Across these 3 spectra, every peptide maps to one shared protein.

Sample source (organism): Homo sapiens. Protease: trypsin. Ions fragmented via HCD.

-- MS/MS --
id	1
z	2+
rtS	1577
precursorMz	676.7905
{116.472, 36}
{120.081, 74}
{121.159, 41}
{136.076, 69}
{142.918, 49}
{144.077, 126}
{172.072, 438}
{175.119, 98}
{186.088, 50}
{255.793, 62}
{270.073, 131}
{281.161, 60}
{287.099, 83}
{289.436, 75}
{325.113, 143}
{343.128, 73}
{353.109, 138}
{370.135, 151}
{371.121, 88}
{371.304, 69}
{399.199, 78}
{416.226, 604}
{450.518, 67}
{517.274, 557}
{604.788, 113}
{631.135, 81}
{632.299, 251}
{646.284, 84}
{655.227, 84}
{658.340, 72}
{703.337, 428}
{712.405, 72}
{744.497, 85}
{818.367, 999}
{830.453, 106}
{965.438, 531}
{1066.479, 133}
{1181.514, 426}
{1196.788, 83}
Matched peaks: y8 = 818.367; y4 = 416.226; y5 = 517.274; y9 = 965.438; b1 = 172.072; y7 = 703.337; y11 = 1181.514; y6 = 632.299; b3-H2O = 370.135; y10 = 1066.479; b2-NH3 = 270.073; a1 = 144.077; y1 = 175.119; b3-NH3 = 371.121; b2 = 287.099; y4-NH3 = 399.199; imm(F) = 120.081
Hits: {"(+43.01)-QDTFDADTPGSR": "99%"}

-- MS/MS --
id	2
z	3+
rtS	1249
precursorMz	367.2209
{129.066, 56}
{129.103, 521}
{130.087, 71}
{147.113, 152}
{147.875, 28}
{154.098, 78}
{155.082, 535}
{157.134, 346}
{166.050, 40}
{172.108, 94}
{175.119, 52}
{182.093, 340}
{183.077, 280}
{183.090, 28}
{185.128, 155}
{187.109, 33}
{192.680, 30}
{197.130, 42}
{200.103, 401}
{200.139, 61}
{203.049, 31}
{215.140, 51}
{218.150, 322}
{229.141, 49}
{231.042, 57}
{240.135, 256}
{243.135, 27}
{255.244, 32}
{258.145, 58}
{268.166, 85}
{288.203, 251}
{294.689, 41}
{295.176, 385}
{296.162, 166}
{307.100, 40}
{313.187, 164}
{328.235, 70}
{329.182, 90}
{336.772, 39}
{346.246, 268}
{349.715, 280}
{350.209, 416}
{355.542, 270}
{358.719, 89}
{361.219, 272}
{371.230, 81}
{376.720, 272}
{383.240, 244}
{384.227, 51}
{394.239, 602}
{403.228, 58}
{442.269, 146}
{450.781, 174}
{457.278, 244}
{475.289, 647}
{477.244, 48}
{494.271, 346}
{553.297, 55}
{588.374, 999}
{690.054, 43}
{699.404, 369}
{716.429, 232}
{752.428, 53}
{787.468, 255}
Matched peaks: y5 = 588.374; y4 = 475.289; y7(2+) = 394.239; y1-H2O = 129.103; y6-NH3(2+) = 350.209; b2 = 200.103; b3-H2O = 295.176; y6-NH3 = 699.404; int. AL-CO = 157.134; b5-H2O = 494.271; b2-H2O = 182.093; y2 = 218.150; b2-NH3 = 183.077; y6-H2O(2+) = 349.715; p-H2O(3+) = 361.219; y3 = 346.246; int. EK-H2O = 240.135; y7 = 787.468; y4-H2O = 457.278; y6 = 716.429; y8(2+) = 450.781; b3-NH3 = 296.162; b3 = 313.187; int. AL = 185.128; y1 = 147.113; y8-NH3(2+) = 442.269; a2 = 172.108; int. EKA = 329.182; y6(2+) = 358.719; int. LEK = 371.230; y1-NH3 = 130.087; y3-H2O = 328.235; y2-H2O = 200.139; int. EK = 258.145; int. LE-CO = 215.140; b4 = 384.227; y4-H2O(2+) = 229.141; y5(2+) = 294.689; int. LE = 243.135
Hits: {"QALAQLEKAK": "99%"}

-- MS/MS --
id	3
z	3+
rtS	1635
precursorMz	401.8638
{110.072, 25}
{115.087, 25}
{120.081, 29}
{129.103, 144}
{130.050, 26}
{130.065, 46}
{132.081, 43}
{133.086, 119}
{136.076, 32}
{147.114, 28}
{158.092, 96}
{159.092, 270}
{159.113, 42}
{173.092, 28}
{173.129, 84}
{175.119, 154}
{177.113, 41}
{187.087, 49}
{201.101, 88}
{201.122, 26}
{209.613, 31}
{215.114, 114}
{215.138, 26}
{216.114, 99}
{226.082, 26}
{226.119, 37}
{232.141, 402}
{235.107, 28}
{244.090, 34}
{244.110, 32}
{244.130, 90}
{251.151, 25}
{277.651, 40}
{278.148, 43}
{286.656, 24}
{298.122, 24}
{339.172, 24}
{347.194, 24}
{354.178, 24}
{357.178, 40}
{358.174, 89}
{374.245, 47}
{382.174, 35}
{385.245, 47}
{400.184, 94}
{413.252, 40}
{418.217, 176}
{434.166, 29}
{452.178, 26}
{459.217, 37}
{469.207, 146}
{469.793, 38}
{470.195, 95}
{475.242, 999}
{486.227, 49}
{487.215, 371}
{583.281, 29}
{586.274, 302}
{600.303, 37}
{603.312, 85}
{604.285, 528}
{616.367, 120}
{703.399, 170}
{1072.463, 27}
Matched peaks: y4 = 475.242; y5 = 604.285; y2 = 232.141; b4 = 487.215; y5-H2O = 586.274; imm(W) = 159.092; y3 = 418.217; y1 = 175.119; b4-H2O = 469.207; y2-NH3 = 215.114; y1-NH3 = 158.092; b2 = 244.130; b3 = 358.174; y3-NH3(2+) = 201.101; int. NEL = 357.178; b5 = 600.303; b2-H2O = 226.119; b4(2+) = 244.110; y3(2+) = 209.613; b4-H2O(2+) = 235.107
Hits: {"N(+0.98)KNELEGWGR": "85%", "NKN(+0.98)ELEGWGR": "10%"}
Positional isomers that this scan does not fully resolve.

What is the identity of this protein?
Voltage-dependent L-type calcium channel subunit beta-1 (CACNB1, Q02641).

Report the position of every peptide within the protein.
QALAQLEKAK (88-97), QDTFDADTPGSR (497-508), NKNELEGWGR (584-593).

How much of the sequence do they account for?
32 out of 598 residues (5%).